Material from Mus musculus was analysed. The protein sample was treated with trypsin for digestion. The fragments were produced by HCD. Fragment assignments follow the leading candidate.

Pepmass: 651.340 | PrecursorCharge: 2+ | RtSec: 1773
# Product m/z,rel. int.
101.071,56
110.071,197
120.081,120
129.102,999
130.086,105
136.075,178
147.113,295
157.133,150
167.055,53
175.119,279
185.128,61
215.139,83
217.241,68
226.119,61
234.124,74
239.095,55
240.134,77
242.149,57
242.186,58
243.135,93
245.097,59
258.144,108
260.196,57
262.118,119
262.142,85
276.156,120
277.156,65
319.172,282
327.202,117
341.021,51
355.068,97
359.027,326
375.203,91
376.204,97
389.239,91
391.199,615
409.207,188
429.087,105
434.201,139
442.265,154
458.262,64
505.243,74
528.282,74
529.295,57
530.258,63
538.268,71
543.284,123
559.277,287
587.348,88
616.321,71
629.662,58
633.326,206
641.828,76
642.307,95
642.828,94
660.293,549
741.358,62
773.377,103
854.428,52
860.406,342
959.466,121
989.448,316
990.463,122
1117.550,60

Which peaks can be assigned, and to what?
157.133,a2+
175.119,y1+
185.128,b2+
319.172,y3+
434.201,y4+
442.265,b4+
458.262,int. LKES
529.295,b5+
559.277,y10++
642.828,parent-NH3++
660.293,y6+
773.377,y7+
860.406,y8+
989.448,y9+
1117.550,y10+

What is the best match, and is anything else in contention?
ALKESLPEN[Deamidated]GSR (prob. 99%)

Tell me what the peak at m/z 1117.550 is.
Assignment for m/z 1117.550: y10+, i.e. the last 10 residues (KESLPENGSR), charge 1+.

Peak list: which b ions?
b2, b4 and b5.

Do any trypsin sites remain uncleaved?
Missed cleavages: 1; C-terminal to K3.